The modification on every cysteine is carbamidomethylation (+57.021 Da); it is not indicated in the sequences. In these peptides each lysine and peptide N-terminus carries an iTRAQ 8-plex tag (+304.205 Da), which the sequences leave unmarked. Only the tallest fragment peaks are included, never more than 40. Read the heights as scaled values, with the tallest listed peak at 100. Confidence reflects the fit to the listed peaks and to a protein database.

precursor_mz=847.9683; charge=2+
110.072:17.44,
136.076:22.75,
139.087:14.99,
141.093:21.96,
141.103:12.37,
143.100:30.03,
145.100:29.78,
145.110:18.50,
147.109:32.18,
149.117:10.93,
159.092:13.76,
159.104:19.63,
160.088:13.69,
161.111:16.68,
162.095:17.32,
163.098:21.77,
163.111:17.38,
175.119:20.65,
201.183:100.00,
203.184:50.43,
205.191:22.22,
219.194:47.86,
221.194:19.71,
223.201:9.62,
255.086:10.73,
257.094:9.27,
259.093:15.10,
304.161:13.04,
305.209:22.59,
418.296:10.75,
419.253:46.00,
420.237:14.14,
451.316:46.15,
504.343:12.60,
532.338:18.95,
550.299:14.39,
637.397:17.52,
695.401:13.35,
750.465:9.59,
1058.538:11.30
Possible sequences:
* NLYFTDWK 95%
Mods: only the fixed ones
Elemental formula: C67[13C]14H119N17[15N]2O20
Precursor error: -4.1 ppm
Bond coverage: 5 of 7
Source protein: Nidogen-1 (NID1, P14543)
Neutral mass: 1693.922 Da
Explained peaks: 451.316: y1; 637.397: y2; 419.253: b1; 532.338: b2; 695.401: b3; 1058.538: b6; 504.343: a2; 136.076: Imm-Y; 159.092: Imm-W; 305.209: intact tag

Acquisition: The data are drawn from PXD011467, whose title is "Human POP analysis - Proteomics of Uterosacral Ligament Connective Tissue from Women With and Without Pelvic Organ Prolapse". The sample derives from Homo sapiens. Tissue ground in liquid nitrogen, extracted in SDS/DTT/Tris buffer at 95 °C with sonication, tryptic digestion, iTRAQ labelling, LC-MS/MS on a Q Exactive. The peptides come from proteins digested with trypsin. The experiment used Q Exactive as its mass spectrometer.